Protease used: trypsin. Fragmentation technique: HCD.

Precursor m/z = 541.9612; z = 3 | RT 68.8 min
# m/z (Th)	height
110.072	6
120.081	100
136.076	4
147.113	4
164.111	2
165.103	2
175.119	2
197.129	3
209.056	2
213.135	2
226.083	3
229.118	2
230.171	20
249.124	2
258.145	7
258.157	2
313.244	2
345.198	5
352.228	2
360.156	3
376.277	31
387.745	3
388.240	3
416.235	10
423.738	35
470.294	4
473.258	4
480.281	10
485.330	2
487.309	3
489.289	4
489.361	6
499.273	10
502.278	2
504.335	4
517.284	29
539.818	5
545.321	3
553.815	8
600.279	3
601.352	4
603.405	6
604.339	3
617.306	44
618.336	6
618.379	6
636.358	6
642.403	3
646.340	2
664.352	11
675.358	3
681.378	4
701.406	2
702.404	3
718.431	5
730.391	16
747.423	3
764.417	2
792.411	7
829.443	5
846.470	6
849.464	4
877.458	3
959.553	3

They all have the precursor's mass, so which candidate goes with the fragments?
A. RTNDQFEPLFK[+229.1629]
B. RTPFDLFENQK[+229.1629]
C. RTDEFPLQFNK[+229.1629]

B

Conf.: 0.99
Fragment annotation:
120.08: immonium F
229.12: int DL
230.17: intact tag
258.16: b2
360.16: int PFD
376.28: y1
487.31: y2-NH3
502.28: b4
504.34: y2
600.28: b5-NH3
601.35: y3-NH3
617.31: b5
618.38: y3
675.36: y9-NH3^2+
730.39: b6
747.42: y4
849.46: a7
877.46: b7